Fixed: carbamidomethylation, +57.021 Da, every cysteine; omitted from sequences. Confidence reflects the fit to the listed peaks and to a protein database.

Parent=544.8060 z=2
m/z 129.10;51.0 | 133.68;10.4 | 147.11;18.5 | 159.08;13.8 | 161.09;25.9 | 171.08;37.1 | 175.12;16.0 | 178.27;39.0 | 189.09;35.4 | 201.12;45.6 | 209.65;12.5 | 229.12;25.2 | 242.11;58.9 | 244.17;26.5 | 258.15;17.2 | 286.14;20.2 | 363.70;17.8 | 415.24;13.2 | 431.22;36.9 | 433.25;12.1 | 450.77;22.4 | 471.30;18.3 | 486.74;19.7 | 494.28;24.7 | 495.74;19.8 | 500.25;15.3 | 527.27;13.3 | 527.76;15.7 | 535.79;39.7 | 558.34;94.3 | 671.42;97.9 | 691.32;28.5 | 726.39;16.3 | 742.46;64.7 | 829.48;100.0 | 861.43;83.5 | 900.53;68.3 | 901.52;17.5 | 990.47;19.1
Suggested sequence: TSASALSARPK
Certainty: 0.99
PTMs: none
Elemental formula: C45H81N15O16
Bonds covered: 9 of 10
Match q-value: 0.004
Residues the ladder does not order: A8-R9
Annotation: 829.48: y8; 671.42: y6; 558.34: y5; 900.53: y9; 742.46: y7; 242.11: b3-H2O; 129.10: y1-H2O; 201.12: internal LS; 171.08: b2-H2O; 189.09: b2; 244.17: y2; 161.09: a2; 494.28: y10^2+; 450.77: y9^2+; 147.11: y1; 471.30: y4; 159.08: internal SA

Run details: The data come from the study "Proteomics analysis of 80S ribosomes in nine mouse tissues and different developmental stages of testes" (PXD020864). The biological material was derived from Mus musculus. The sample: material: testis; time: 4 weeks postnatal; extract: 80S ribosome (monosome) proteins. Enzyme used for proteolysis: trypsin. These are HCD spectra acquired on Orbitrap Fusion Lumos.